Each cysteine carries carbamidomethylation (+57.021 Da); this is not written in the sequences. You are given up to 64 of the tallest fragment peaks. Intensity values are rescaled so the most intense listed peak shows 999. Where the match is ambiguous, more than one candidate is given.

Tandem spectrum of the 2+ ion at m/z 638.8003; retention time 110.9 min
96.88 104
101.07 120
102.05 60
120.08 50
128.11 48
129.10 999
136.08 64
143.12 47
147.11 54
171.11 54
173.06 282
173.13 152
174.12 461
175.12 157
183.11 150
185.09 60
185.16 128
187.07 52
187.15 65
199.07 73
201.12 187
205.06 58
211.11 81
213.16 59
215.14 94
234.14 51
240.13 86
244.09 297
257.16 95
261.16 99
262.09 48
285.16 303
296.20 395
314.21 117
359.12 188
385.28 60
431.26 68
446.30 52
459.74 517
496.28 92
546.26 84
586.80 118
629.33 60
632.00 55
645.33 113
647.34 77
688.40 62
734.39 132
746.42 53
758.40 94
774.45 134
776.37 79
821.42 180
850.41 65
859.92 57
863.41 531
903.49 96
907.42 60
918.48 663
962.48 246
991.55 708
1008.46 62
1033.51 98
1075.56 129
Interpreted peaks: 101.07 Q immonium, 120.08 F immonium, 173.06 b2, 175.12 y1, 244.09 b3, 359.12 b4, 459.74 y8^2, 734.39 y6, 821.42 y7, 918.48 y8, 1033.51 y9
Suggested sequence: DGADPSGNFQLR, 99%
PTMs: none; Precursor error: +1.3 ppm; Matched intensity: 27%; Bonds covered: 6 of 11; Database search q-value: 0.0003; Measured neutral mass: 1275.586 Da

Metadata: Sample conditions: organism: Synechococcus; treatment: cyanophage infection. Proteins were proteolysed with trypsin. MS instrument: Q Exactive | fragmentation: HCD.